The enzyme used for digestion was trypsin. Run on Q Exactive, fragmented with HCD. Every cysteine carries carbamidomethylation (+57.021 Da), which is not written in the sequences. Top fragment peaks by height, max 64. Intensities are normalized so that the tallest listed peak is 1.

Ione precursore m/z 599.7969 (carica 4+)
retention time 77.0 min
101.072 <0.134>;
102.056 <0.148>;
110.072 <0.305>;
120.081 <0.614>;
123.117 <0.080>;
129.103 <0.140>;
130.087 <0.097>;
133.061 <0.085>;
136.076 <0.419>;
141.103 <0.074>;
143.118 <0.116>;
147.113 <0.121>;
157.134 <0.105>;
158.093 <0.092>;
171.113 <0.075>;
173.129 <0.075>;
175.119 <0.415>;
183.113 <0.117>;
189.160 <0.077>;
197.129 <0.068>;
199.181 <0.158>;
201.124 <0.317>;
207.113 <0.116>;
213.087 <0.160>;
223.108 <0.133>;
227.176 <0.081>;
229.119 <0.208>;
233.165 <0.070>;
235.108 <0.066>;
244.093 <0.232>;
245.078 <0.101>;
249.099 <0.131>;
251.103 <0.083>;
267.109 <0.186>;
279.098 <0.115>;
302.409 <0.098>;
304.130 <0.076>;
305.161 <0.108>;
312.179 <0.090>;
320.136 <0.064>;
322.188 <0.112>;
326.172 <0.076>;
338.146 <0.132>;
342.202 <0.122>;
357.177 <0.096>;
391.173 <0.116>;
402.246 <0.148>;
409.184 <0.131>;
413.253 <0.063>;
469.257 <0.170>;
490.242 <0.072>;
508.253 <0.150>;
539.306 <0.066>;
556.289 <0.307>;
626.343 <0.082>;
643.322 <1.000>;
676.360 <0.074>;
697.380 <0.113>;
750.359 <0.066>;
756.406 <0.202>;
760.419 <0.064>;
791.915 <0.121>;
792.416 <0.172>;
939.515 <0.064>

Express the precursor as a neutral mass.
2395.158 Da, which is the difference m/z − 1.00728 multiplied by 4.

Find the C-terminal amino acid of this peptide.
Arginine, R.

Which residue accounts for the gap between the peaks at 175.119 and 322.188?
The residue matching the gap of 147.069 is phenylalanine (F), residue mass 147.068.

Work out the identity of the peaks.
{"175.119": "y1 +R", "322.188": "y2 +F", "469.257": "y3 +F", "556.289": "y4 +S", "643.322": "y5 +S", "756.406": "y6 +I", "267.109": "b2 +EH", "338.146": "b3 +A", "409.184": "b4 +A", "508.253": "b5 +V", "750.359": "b7 +NQ", "158.093": "y1-NH3", "305.161": "y2-NH3", "249.099": "b2-H2O", "320.136": "b3-H2O", "391.173": "b4-H2O", "490.242": "b5-H2O", "102.056": "a1", "143.118": "int. AV-CO", "171.113": "int. AV", "173.129": "int. IS-CO", "183.113": "int. IS-H2O", "201.124": "int. IS", "207.113": "int. SF-CO", "235.108": "int. SF", "245.078": "int. DE", "251.103": "int. YD-CO", "279.098": "int. YD", "413.253": "int. K(gg)GI", "101.072": "immonium Q", "110.072": "immonium H", "120.081": "immonium F", "136.076": "immonium Y"}

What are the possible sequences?
EHAAVNQK(gg)GIYDEAISSFFR
How sure: 99%